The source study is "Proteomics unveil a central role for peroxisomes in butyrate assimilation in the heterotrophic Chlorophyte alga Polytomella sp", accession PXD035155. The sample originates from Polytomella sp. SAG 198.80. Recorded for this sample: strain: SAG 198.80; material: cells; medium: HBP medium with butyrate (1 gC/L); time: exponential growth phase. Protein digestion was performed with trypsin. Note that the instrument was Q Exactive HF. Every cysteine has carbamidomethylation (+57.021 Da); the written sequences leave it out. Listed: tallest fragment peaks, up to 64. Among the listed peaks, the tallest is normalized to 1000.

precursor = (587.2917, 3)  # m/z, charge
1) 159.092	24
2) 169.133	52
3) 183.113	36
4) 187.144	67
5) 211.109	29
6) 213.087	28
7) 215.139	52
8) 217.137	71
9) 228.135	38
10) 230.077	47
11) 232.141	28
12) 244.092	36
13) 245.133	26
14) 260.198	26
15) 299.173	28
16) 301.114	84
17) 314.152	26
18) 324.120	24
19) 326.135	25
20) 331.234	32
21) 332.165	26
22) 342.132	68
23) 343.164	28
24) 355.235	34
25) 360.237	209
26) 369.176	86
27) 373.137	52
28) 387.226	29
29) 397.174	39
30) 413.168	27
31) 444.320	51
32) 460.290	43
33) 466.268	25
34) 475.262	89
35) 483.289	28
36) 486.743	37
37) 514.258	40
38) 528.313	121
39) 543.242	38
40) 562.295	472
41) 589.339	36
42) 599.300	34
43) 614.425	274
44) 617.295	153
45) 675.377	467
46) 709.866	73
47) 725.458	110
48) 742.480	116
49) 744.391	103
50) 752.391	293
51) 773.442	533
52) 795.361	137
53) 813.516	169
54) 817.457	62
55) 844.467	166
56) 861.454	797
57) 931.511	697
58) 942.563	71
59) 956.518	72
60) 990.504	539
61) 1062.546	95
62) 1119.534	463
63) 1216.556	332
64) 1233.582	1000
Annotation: {"1233.582": "y10", "861.454": "y7", "990.504": "y8", "562.295": "y5", "675.377": "y6", "1119.534": "y9", "1216.556": "y10-NH3", "360.237": "y3", "617.295": "y10^2+", "475.262": "y4", "301.114": "internal NDA", "373.137": "internal NEE", "230.077": "internal ND", "397.174": "b4-NH3", "228.135": "b2", "486.743": "y8-H2O^2+", "244.092": "internal NE", "211.109": "b2-NH3", "343.164": "b3", "232.141": "y2", "299.173": "internal AIN", "326.135": "b3-NH3", "159.092": "W immonium"}
Putative peptide: LNDAINEEWLSDKGR, probability 99%
Modifications: none
Chemical formula: C75H118N22O27
Calculated monoisotopic mass: 1758.8537 Da
Bond coverage: 11 of 14
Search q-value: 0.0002
Source protein: 4Fe-4S Mo/W bis-MGD-type domain-containing protein (PPAR00522_LOCUS2517, A0A7S0YAQ0)
Precursor neutral mass: 1758.853 Da
Order taken from the database: L1-N2, A4-I5, G14-R15